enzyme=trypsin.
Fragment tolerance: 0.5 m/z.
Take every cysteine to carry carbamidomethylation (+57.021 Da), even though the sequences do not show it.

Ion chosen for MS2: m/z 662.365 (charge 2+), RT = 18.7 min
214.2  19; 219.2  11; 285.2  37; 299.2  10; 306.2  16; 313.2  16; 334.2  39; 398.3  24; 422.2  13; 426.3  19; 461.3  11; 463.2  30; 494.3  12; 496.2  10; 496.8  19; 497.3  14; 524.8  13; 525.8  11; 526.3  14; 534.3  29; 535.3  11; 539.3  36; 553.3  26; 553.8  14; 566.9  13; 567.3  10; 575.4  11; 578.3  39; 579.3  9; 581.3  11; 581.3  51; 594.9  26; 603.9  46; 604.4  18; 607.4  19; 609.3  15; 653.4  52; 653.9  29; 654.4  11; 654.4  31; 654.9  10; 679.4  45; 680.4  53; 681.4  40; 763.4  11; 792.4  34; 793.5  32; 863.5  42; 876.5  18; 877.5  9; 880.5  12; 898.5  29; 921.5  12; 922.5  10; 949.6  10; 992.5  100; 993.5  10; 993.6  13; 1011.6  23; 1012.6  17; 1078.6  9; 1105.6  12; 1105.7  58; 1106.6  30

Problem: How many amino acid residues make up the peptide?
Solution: A total of 14 residues.

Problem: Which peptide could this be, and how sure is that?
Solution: GVGVIGSHVDALTV - 99%

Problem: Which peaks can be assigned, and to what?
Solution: 992.5 b11; 1105.7 b12; 653.4 precursor-H2O++; 603.9 b13++; 285.2 a4; 1106.6 b12 M+1; 898.5 y9; 398.3 a5; 1011.6 y10; 426.3 b5; 214.2 b3; 1012.6 y10 M+1; 313.2 b4; 880.5 y9-H2O; 921.5 b10; 219.2 y2; 993.5 b11 M+1

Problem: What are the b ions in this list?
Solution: b3, b4, b5, b10, b11, b12 and b13.